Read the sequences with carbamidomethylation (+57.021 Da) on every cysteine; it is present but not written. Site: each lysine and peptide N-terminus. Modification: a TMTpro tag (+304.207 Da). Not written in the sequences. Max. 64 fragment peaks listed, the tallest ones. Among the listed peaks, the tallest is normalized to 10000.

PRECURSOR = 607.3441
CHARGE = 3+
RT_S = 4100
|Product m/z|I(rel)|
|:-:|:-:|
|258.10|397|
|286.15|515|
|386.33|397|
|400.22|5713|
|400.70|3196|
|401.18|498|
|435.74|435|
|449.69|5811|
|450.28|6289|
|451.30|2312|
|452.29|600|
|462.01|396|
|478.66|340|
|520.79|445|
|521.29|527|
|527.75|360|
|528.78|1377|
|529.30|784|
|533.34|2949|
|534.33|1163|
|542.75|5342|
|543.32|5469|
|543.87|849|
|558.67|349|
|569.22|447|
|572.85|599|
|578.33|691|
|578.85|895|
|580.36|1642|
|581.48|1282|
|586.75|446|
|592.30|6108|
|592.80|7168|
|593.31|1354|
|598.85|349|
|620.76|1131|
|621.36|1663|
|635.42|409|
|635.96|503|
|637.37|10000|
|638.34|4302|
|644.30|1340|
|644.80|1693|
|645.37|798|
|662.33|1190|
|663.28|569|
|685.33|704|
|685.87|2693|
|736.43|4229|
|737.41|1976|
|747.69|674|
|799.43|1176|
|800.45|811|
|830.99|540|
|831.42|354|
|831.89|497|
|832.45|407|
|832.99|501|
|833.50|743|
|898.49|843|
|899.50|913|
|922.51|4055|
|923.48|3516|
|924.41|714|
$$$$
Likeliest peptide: LDEHVWVGEK (secure)
Elemental formula: C71[13C]14H132N16[15N]4O23; Cleavages seen: 8 of 9; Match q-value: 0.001; Protein: Deferrochelatase (KY5_2274, A0A291Q6R2); Neutral mass: 1819.010 Da; Order not fixed by the main ion series: L1-D2
Annotated peaks: 451.30 (y1+), 580.36 (y2+), 637.37 (y3+), 736.43 (y4+), 922.51 (y5+), 644.80 (y8++), 533.34 (b2+), 662.33 (b3+), 799.43 (b4+), 400.22 (b4++), 898.49 (b5+), 449.69 (b5++), 542.75 (b6++), 592.80 (b7++), 620.76 (b8++), 685.33 (b9++), 452.29 (y1+ M+1), 534.33 (b2+ M+1), 638.34 (y3+ M+1), 663.28 (b3+ M+1), 737.41 (y4+ M+1)

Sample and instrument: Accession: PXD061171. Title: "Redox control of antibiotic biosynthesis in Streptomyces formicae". The sample was sourced from Streptomyces formicae. Conditions of this sample: material: whole-cell biomass; medium: SFM agar; time: 5 days growth. enzyme=trypsin. Instrument and fragmentation method: Orbitrap Eclipse, CID. Low-resolution MS/MS; allow 0.5 m/z on fragment masses.